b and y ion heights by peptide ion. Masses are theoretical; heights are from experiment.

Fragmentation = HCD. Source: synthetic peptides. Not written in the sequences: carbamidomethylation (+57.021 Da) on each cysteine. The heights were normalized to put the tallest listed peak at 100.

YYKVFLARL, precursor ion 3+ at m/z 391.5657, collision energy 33
132.102=2 y1
236.666=1 y4^2+
288.203=7 y2
327.134=4 b2
359.240=93 y3
423.782=10 y7^2+
455.229=2 b3
472.324=65 y4
505.313=2 y8^2+
554.297=12 b4
619.393=83 y5
718.461=100 y6
846.556=6 y7

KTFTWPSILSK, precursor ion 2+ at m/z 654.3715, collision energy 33
147.113=15 y1
230.150=12 b2
234.145=45 y2
347.229=22 y3
377.218=4 b3
424.719=2 b7^2+
460.313=6 y4
478.266=4 b4
547.345=5 y5
581.319=2 b10^2+
644.398=100 y6
664.345=15 b5
761.398=1 b6
830.477=35 y7
848.430=10 b7
931.525=28 y8
961.514=19 b8
1074.598=9 b9
1078.593=41 y9
1161.630=9 b10
1179.641=33 y10

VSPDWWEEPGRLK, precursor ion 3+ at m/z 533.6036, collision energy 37
147.113=3 y1
187.108=20 b2
260.197=2 y2
285.690=20 y5^2+
416.298=1 y3
473.319=10 y4
507.772=4 y8^2+
570.372=100 y5
600.812=6 y9^2+
658.325=3 y10^2+
699.415=26 y6
706.852=7 y11^2+
750.367=3 y12^2+
828.457=38 y7
1014.537=31 y8
1200.616=8 y9
1315.643=7 y10

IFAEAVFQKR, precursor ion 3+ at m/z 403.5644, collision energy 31
175.119=38 y1
216.140=1 y3^2+
261.160=20 b2
289.674=22 y4^2+
303.214=18 y2
332.197=2 b3
339.208=22 y5^2+
374.727=50 y6^2+
431.272=30 y3
439.248=30 y7^2+
461.239=1 b4
474.767=56 y8^2+
532.277=1 b5
548.301=24 y9^2+
578.341=100 y4
677.409=45 y5
748.446=70 y6
877.489=38 y7
948.526=11 y8

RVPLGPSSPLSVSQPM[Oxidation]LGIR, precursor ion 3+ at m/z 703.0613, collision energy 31
175.119=8 y1
256.177=13 b2
288.203=1 y2
310.698=6 b6^2+
345.224=9 y3
351.702=28 y6^2+
354.214=1 b7^2+
397.730=3 b8^2+
446.256=7 b9^2+
458.309=7 y4
459.247=1 y8^2+
466.314=13 b4
502.798=6 b10^2+
508.781=1 y9^2+
523.335=22 b5
546.314=12 b11^2+
552.298=1 y10^2+
595.848=3 b12^2+
605.344=4 y5
620.388=1 b6
657.366=4 y12^2+
702.397=100 y6
703.394=47 b14^2+
707.420=10 b7
794.452=60 b8
830.455=17 y7
917.487=50 y8
1004.589=18 b10
1016.556=11 y9
1091.621=19 b11
1103.588=18 y10
1190.689=7 b12
1216.672=2 y11
1277.721=4 b13
1313.725=3 y12
1405.780=7 b14

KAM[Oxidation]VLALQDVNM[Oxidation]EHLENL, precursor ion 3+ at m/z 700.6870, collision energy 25
132.102=38 y1
200.139=17 b2
246.145=45 y2
372.228=17 b7^2+
436.257=8 b8^2+
446.243=8 b4
493.771=33 b9^2+
557.763=8 y9^2+
559.327=40 b5
630.364=82 b6
743.448=69 b7
806.895=14 b14^2+
863.437=22 b15^2+
927.958=90 b16^2+
984.979=79 b17^2+
986.534=100 b9
1015.451=57 y8
1229.547=20 y10

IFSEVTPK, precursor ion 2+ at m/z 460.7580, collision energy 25
147.113=1 y1
244.166=15 y2
261.160=21 b2
330.682=1 y6^2+
345.213=5 y3
348.192=1 b3
404.216=3 y7^2+
444.282=4 y4
477.234=1 b4
573.324=5 y5
576.303=1 b5
660.356=100 y6
677.350=1 b6
774.403=1 b7
807.425=38 y7

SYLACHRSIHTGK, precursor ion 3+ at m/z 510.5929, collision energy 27
147.113=2 y1
204.134=2 y2
251.103=21 b2
305.182=3 y3
364.187=3 b3
399.733=1 y7^2+
435.224=1 b4
442.241=1 y4
444.711=3 b7^2+
468.262=2 y8^2+
548.277=10 y9^2+
583.796=44 y10^2+
613.298=1 b10^2+
640.338=100 y11^2+
663.822=1 b11^2+
692.333=2 b12^2+
721.870=5 y12^2+

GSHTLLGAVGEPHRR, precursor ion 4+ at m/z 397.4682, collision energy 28
175.119=4 y1
283.169=11 y4^2+
284.160=3 y7^3+
376.202=51 y6^2+
383.167=7 b4
425.736=41 y7^2+
461.254=15 y8^2+
489.765=100 y9^2+
496.251=14 b5
546.307=5 y10^2+
609.336=2 b6
666.357=4 b7
737.394=6 b8

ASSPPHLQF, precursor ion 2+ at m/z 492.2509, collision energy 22
159.076=30 b2
166.086=44 y1
246.108=6 b3
294.145=4 y2
369.700=41 y6^2+
409.711=6 b8^2+
413.216=86 y7^2+
456.732=11 y8^2+
544.288=4 y4
641.341=27 y5
690.357=2 b7
738.393=100 y6
818.416=18 b8
825.425=70 y7
912.457=11 y8